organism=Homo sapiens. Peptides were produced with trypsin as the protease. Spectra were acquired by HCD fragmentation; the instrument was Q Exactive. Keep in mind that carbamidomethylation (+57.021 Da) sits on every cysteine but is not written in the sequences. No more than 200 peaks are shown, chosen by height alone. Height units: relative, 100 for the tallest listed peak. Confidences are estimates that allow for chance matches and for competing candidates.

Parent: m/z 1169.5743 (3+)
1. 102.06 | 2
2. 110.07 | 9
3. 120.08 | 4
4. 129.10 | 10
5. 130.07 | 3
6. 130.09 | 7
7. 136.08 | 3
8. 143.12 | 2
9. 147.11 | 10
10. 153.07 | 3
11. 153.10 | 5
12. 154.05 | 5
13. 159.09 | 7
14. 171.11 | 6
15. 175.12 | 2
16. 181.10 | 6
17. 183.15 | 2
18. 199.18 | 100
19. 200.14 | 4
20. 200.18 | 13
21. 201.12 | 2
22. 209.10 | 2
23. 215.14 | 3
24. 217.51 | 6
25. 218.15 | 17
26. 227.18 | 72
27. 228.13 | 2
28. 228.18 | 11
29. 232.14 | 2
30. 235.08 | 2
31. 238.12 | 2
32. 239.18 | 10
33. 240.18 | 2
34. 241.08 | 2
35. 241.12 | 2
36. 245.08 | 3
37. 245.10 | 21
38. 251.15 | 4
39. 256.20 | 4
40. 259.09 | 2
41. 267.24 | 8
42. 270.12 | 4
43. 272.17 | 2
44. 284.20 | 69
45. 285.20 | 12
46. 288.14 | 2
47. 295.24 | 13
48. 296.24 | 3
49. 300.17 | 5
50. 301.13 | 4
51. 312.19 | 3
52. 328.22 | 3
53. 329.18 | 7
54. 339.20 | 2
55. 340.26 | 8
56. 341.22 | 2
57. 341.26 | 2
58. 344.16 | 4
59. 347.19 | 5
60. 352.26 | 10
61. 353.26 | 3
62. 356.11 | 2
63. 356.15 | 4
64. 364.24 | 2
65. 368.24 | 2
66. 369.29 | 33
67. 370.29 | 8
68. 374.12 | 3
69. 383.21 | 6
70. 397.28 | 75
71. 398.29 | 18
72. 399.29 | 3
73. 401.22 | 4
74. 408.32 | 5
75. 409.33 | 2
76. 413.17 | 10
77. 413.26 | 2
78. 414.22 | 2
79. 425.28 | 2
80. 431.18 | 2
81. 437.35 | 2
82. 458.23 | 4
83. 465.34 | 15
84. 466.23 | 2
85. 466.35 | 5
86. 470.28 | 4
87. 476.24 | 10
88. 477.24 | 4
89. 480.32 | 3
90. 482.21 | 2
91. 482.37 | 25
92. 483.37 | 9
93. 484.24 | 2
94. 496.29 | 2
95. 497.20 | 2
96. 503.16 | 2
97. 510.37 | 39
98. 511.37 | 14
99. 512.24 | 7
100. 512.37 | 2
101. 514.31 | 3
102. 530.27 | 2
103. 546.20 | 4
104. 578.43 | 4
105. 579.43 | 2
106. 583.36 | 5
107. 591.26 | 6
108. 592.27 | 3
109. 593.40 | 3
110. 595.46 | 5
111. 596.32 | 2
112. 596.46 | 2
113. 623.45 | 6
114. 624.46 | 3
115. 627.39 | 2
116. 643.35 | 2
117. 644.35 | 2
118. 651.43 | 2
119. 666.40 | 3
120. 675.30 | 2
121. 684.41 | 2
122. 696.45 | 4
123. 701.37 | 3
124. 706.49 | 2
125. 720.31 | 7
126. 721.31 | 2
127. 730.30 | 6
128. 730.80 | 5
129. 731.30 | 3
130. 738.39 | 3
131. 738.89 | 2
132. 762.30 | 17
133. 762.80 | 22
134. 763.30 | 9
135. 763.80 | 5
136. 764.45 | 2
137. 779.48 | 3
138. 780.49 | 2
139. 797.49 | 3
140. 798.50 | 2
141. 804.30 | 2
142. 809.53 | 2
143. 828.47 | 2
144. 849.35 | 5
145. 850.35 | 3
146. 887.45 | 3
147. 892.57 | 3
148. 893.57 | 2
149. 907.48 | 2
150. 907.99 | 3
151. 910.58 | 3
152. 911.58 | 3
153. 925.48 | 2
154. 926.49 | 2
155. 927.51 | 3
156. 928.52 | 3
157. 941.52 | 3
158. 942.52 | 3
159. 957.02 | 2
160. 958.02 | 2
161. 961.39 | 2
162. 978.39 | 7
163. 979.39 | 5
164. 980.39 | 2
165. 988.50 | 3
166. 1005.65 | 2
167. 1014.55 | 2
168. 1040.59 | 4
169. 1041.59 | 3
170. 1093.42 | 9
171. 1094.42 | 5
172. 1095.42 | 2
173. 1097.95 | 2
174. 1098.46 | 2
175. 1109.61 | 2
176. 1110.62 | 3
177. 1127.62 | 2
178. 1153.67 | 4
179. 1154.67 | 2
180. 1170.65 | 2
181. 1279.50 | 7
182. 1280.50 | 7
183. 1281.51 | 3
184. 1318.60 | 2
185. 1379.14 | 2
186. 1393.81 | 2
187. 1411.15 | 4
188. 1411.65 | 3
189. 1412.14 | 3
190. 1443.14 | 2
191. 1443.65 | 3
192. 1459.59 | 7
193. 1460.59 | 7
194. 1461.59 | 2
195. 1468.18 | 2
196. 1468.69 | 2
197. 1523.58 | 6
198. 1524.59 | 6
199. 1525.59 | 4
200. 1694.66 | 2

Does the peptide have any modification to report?
Yes: oxidation on M17 and oxidation on M19.

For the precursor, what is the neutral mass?
A neutral mass of 3505.701 Da follows from (m/z − 1.00728) × 3.

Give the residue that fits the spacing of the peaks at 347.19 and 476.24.
The gap amounts to 129.05; the matching residue is glutamate (E) at residue mass 129.04.

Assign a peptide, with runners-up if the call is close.
1. LILGLIWTLILHYSISM(ox)PM(ox)WDEEEDEEAK	near certain

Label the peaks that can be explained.
199.18: a2 | 397.28: b4 | 227.18: b2 | 284.20: int ILG | 510.37: b5 | 369.29: a4 | 482.37: a5 | 762.80: y12(2+) isotope | 245.10: int M(ox)P | 398.29: b4 isotope | 762.30: y12(2+) | 218.15: y2 | 511.37: b5 isotope | 200.18: a2 isotope | 285.20: int ILG isotope | 228.18: b2 isotope | 147.11: y1 | 476.24: y4 | 129.10: y1-H2O | 483.37: a5 isotope | 763.30: y12(2+) 2nd isotope | 110.07: imm H | 1093.42: y9 | 370.29: a4 isotope | 340.26: b3 | 1280.50: y10 isotope | 978.39: y8 | 159.09: imm W | 1279.50: y10 | 329.18: y3-H2O | 1459.59: y12-CH4SO | 1460.59: y12-CH4SO isotope | 130.09: y1-NH3 | 720.31: y6 | 171.11: int LG | 591.26: y5 | 1523.58: y12 | 730.30: y12-CH4SO(2+) | 1524.59: y12 isotope | 623.45: b6 | 383.21: int IWT-H2O | 730.80: y12-CH4SO(2+) isotope | 347.19: y3 | 849.35: y7 | 763.80: y12(2+) 3rd isotope | 1094.42: y9 isotope | 595.46: a6 | 300.17: int IW | 979.39: y8 isotope | 470.28: int GLIW | 200.14: y2-H2O | 546.20: int PM(ox)WD | 401.22: int IWT | 458.23: y4-H2O | 270.12: int WT-H2O | 477.24: y4 isotope | 301.13: int HY | 1525.59: y12 2nd isotope | 251.15: int LH | 624.46: b6 isotope | 514.31: int LIWT | 374.12: int DEE | 215.14: int TL | 1281.51: y10 2nd isotope | 592.27: y5 isotope | 136.08: imm Y | 399.29: b4 2nd isotope | 245.08: int DE | 328.22: int TLI | 910.58: b8 | 731.30: y12-CH4SO(2+) 2nd isotope | 892.57: b8-H2O | 850.35: y7 isotope | 911.58: b8 isotope | 235.08: int SM(ox) | 272.17: int IW-CO | 414.22: int LHY | 512.37: b5 2nd isotope | 1461.59: y12-CH4SO 2nd isotope | 201.12: y2-NH3 | 364.24: int ILH | 413.26: int LIW | 1095.42: y9 2nd isotope | 431.18: int PM(ox)W | 341.26: b3 isotope | 721.31: y6 isotope | 102.06: imm E | 143.12: int LG-CO | 596.46: a6 isotope | 259.09: int EE | 980.39: y8 2nd isotope | 1005.65: b9-H2O | 241.08: int EE-H2O | 809.53: b7 | 503.16: int DEEE | 288.14: int WT | 356.11: int DEE-H2O | 893.57: b8-H2O isotope

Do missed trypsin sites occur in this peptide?
Zero missed sites.

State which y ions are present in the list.
y1, y2, y3, y4, y5, y6, y7, y8, y9, y10 and y12.

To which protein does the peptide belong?
Filamin-A (FLNA, P21333), residues 136 to 164.